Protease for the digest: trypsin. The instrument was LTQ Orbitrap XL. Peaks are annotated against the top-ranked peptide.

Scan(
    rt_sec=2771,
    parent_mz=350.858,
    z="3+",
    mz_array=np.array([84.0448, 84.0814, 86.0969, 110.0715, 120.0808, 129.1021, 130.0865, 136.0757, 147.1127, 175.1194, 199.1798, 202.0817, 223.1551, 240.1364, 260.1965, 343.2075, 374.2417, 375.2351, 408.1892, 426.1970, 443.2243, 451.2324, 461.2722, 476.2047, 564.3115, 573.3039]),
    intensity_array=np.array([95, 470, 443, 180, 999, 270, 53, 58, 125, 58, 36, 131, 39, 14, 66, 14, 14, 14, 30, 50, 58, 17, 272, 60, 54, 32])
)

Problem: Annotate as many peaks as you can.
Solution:
120.0808  imm(F)
84.0814  imm(K-NH3)
86.0969  imm(L/I)
461.2722  y4
129.1021  y1-H2O
202.0817  int. SN
147.1127  y1
84.0448  imm(E-H2O)
260.1965  y2
443.2243  b4
130.0865  y1-NH3
426.1970  b4-NH3
374.2417  y3
240.1364  b2-H2O

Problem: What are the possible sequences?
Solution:
- KEQGFSNLK - 99%

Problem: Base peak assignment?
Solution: m/z 120.0808 is due to imm(F), that is, the immonium ion of phenylalanine.